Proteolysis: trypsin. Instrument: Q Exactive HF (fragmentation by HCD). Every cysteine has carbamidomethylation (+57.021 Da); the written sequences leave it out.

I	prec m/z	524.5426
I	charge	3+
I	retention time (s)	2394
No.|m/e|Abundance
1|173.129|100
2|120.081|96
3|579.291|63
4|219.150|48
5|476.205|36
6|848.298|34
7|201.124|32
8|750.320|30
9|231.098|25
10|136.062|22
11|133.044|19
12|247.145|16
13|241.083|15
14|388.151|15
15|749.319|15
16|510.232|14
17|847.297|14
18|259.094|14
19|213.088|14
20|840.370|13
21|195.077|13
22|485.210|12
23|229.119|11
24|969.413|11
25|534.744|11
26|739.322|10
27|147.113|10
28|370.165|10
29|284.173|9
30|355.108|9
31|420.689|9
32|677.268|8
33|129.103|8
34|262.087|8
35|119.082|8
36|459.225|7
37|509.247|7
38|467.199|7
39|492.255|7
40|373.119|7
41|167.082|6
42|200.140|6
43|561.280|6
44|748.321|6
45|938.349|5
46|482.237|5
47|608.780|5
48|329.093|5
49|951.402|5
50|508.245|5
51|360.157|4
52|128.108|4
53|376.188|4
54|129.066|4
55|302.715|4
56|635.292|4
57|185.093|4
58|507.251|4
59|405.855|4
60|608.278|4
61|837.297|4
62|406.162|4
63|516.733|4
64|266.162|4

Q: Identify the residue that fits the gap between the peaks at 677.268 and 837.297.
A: The distance between the peaks is 160.029, which fits the residue mass of cysteine (C) with carbamidomethylation, 160.031.

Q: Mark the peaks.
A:
147.11: y1 +K
284.17: y2 +H
677.27: y5 +PS(ph)E
837.30: y6 +C
938.35: y7 +T
259.09: b2 +EE
406.16: b3 +F
129.10: y1-H2O
266.16: y2-H2O
482.24: y4-H3PO4
579.29: y5-H3PO4
739.32: y6-H3PO4
370.17: y6-H3PO4 2+
840.37: y7-H3PO4
420.69: y7-H3PO4 2+
969.41: y8-H3PO4
485.21: y8-H3PO4 2+
534.74: y9-H3PO4 2+
608.28: y10-H3PO4 2+
241.08: b2-H2O
388.15: b3-H2O
231.10: a2
376.19: EFV internal
120.08: Imm-F
133.04: Imm-C(cam)
608.78: y10-H3PO4 2+ 13C

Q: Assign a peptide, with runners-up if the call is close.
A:
- EEFVETCPS(ph)EHK: secure, 99%

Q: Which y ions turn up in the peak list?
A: y1, y2, y5, y6 and y7.

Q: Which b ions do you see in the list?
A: b2 and b3.